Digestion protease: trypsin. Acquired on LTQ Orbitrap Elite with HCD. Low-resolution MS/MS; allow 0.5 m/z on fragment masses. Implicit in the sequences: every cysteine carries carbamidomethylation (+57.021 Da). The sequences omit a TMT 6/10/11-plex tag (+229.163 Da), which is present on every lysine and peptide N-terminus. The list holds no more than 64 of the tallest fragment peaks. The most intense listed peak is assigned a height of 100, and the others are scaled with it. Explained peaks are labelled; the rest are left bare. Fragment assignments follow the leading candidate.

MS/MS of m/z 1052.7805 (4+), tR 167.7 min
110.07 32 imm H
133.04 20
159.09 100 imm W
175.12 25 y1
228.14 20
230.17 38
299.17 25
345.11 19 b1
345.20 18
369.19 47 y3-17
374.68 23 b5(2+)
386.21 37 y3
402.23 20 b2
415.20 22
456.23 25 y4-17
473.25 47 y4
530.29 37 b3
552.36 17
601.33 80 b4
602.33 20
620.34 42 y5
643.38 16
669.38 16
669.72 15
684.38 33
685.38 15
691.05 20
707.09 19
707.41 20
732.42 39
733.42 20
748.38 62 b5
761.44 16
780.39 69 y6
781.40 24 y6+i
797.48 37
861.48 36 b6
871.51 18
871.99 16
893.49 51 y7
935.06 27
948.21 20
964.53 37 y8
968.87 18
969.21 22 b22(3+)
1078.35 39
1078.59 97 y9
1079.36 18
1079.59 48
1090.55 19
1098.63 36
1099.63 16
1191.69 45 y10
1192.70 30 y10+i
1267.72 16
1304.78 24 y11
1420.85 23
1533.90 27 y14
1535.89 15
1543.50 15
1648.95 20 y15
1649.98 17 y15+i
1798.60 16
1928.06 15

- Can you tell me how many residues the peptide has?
  Peptide length = 33 residues.

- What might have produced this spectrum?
  * DGQAM[Oxidation]LWDLNEGKHLYTLDGGDIINALCFSPNR (0.99)

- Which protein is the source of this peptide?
  Small ribosomal subunit protein RACK1 (Rack1, P68040), residues 213 to 245.